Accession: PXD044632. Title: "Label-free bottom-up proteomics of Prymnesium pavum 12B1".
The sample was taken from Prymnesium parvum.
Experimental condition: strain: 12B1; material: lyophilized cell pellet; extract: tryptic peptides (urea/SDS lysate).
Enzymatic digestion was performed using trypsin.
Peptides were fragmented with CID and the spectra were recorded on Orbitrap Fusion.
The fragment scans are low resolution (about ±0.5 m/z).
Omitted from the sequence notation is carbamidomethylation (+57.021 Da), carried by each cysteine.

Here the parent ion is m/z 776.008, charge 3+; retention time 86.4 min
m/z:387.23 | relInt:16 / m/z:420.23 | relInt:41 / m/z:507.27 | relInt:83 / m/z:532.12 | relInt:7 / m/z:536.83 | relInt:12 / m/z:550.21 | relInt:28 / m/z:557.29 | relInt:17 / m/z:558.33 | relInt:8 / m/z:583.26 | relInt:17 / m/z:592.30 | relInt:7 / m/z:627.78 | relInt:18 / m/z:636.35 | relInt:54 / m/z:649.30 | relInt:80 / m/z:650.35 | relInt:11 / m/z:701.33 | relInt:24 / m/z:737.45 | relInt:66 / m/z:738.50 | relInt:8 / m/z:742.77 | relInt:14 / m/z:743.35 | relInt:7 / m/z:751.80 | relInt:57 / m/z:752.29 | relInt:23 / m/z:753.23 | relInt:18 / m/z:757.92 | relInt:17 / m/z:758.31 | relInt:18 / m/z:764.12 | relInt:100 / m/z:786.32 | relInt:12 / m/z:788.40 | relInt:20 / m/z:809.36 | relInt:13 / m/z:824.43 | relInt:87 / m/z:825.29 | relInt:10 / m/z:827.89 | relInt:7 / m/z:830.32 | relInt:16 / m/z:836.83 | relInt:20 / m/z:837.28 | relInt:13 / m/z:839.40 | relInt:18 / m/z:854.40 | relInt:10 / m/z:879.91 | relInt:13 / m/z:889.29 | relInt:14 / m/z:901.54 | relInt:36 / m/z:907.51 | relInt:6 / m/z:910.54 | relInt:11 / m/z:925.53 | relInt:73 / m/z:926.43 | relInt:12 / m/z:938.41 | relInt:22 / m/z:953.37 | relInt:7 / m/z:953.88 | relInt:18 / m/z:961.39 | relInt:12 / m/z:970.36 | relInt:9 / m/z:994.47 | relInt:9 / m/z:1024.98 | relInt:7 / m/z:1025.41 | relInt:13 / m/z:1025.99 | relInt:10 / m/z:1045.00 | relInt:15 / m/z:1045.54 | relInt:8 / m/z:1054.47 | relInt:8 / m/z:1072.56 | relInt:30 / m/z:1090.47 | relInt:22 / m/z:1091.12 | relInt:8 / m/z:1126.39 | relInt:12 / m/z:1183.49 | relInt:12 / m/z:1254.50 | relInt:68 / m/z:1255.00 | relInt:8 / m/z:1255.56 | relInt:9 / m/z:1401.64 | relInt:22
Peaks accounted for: 387.23 is b4; 420.23 is y3; 507.27 is y4; 532.12 is b5-H2O; 536.83 is y9++; 550.21 is b5; 583.26 is b11-H2O++; 627.78 is b12++; 636.35 is y5; 649.30 is b6; 650.35 is b6 13C; 701.33 is b13++; 737.45 is y6; 738.50 is y6 13C; 751.80 is b14++; 786.32 is b15-H2O++; 809.36 is b7; 824.43 is y7; 825.29 is y7 13C; 839.40 is y15++; 879.91 is y16-H2O++; 889.29 is y16++; 901.54 is b17-H2O++; 907.51 is y8-H2O; 910.54 is b17++; 925.53 is y8; 926.43 is y8 13C; 938.41 is b8; 953.88 is b18++; 970.36 is y17++; 1024.98 is b19-H2O++; 1025.41 is b9; 1054.47 is y9-H2O; 1072.56 is y9; 1090.47 is b20++; 1183.49 is b11; 1254.50 is b12; 1401.64 is b13
ID: TGVEYVCESTGAFTSTESCLK
Match confidence: very strong, 99%
PTMs: only the fixed ones
Intensity explained: 72%
Residues whose order the peaks leave open: T1-E4, T10-G11, C19-L20